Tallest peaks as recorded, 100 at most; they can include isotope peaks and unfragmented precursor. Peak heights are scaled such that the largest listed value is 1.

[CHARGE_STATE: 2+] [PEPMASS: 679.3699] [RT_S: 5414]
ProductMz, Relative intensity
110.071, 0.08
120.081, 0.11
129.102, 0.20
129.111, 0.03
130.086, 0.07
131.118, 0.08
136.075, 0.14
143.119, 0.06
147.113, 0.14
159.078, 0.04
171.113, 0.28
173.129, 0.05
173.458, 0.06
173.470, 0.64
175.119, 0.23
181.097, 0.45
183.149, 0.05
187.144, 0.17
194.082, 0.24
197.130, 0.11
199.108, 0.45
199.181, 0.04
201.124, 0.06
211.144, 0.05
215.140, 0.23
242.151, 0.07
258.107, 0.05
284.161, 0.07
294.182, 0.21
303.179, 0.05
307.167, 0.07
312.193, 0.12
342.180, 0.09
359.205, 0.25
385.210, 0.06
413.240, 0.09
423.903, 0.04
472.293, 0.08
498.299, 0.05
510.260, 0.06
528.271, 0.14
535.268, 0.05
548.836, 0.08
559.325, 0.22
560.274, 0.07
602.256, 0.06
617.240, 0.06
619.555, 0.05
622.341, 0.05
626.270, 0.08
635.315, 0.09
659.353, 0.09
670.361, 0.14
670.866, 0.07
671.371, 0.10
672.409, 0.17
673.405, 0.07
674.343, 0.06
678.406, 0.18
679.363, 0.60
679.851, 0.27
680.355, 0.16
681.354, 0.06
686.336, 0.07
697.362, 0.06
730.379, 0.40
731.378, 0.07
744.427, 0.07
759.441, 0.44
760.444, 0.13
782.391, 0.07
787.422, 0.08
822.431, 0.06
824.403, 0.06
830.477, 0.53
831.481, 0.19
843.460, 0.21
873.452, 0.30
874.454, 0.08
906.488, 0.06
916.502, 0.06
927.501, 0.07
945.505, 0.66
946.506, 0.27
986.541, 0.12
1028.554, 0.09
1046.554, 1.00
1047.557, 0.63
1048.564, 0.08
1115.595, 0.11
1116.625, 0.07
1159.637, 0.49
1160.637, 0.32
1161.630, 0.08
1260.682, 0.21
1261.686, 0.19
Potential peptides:
* PTITDASLSLPSR: 0.99
Mods: none; Elemental formula: C58H100N16O21; Calculated monoisotopic mass: 1356.7249 Da; Error: +0.3 ppm; Matched intensity: 60%
Matched peaks: internal AS 159.078, a(2) 171.113, internal SL-CO 173.129, y(1) 175.119, b(2)-H2O 181.097, internal LP-CO 183.149, internal TI-CO 187.144, internal TI-H2O 197.130, b(2) 199.108, internal SL 201.124, internal LP 211.144, internal TI 215.140, b(3)-H2O 294.182, b(3) 312.193, y(3)-NH3 342.180, y(3) 359.205, internal SLPS 385.210, b(4) 413.240, y(4) 472.293, b(5)-H2O 510.260, b(5) 528.271, y(5) 559.325, y(12)-NH3++ 622.341, p-H2O++ 670.361, p-H2O++ isotope 670.866, p-H2O++ 2nd isotope 671.371, y(6) 672.409, b(7) 686.336, y(7) 759.441, y(7) isotope 760.444, y(8) 830.477, y(8) isotope 831.481, y(9)-H2O 927.501, y(9) 945.505, y(9) isotope 946.506, y(10)-H2O 1028.554, y(10) 1046.554, y(10) isotope 1047.557, y(10) 2nd isotope 1048.564, y(11) 1159.637, y(11) isotope 1160.637, y(12) 1260.682, y(12) isotope 1261.686

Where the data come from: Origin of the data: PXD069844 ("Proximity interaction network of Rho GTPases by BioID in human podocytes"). The sample was obtained from Homo sapiens. The sample: material: immortalized podocytes, streptavidin pulldown; treatment: BioID bait Rac1; genotype: nucleotide-free mutant. The digest was prepared with trypsin. Instrument of acquisition: Orbitrap Fusion.